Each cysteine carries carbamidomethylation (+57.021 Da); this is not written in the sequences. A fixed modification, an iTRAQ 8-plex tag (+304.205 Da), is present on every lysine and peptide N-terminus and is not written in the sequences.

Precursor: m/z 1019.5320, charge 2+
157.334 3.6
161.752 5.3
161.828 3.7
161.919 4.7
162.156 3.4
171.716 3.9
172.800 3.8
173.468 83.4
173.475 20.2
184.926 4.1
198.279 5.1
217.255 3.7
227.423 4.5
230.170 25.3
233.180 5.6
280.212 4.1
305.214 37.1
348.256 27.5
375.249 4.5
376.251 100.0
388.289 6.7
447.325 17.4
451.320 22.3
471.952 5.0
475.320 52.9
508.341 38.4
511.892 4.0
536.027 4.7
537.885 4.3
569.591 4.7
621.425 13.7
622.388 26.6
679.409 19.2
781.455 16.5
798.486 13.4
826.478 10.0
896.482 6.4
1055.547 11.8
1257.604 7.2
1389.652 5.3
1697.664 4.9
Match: AVFGFNDSDCIGK
ID confidence: near certain, 99%
Close rivals: none
Modifications: only the fixed ones | Elemental formula: C76[13C]14H140N22[15N]2O27S | Calculated monoisotopic mass: 2037.0451 Da | Precursor mass error: +2.1 ppm | Matched intensity: 65% | Cleavages seen: 11 of 12 | Protein: Tryptophan--tRNA ligase, cytoplasmic (WRS1, Q12109) | Residues: 211-223 | Observed mass: 2037.049 Da
Annotated peaks:
* 451.320 = y1
* 508.341 = y2
* 621.425 = y3
* 781.455 = y4
* 896.482 = y5
* 376.251 = b1
* 475.320 = b2
* 622.388 = b3
* 679.409 = b4
* 826.478 = b5
* 1055.547 = b7
* 1257.604 = b9
* 348.256 = a1
* 447.325 = a2
* 798.486 = a5
* 305.214 = whole tag

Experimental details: The sample was prepared from Saccharomyces cerevisiae. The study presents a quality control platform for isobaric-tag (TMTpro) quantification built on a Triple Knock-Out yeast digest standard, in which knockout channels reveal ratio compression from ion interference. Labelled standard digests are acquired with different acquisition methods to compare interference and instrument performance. Peptides were generated by digestion with trypsin. Frag. method: HCD.